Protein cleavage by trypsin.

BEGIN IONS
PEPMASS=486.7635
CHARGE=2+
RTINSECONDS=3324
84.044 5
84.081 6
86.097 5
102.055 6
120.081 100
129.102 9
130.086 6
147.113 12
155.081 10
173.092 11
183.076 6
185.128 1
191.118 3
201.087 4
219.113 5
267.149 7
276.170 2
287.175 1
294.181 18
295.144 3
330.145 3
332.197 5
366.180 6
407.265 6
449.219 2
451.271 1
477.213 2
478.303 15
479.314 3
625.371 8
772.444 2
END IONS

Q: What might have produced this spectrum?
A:
1) EAFFALFK (0.99)

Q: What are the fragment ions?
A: imm. E-18 (84.044), imm. K-17 (84.081), imm. L/I (86.097), a1 (102.055), imm. F (120.081), y1-18 (129.102), y1-17 (130.086), y1 (147.113), a2 (173.092), b2-18 (183.076), internal-AL (185.128), internal-AF-28 (191.118), b2 (201.087), internal-AF (219.113), internal-FF-28 (267.149), y2-18 (276.170), y2 (294.181), internal-FF (295.144), b3-18 (330.145), internal-FAL (332.197), internal-AFF (366.180), y3 (407.265), b4-18 (477.213), y4 (478.303), y5 (625.371), y6 (772.444)

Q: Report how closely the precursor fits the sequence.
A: The error is +0.8 ppm relative to the theoretical m/z of 486.7631.